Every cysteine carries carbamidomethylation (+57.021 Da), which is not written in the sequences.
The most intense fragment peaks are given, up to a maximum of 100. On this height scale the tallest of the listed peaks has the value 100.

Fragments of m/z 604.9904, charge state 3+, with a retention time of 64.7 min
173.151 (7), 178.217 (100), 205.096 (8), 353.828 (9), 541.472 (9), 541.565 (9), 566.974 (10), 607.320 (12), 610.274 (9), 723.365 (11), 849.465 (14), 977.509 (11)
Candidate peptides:
#1 HQACLLLQK(+114.04)TLSMR, highly likely, 90%
Calculated monoisotopic mass: 1811.9498 Da | Bonds covered: 5 of 13 | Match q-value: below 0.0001 | Taxon: Homo sapiens | Precursor neutral mass: 1811.949 Da
Peak labels: y5 607.320; y6 849.465; y7 977.509; b5 610.274; b6 723.365

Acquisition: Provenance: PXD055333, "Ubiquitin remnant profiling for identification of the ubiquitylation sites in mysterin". Source species: Homo sapiens. Sample details: strain: HEK293T; material: cells; extract: K-ε-GG ubiquitin remnant peptide enrichment. Enzyme used for proteolysis: trypsin. For these measurements the instrument was Orbitrap Fusion Lumos and fragmentation was done by HCD.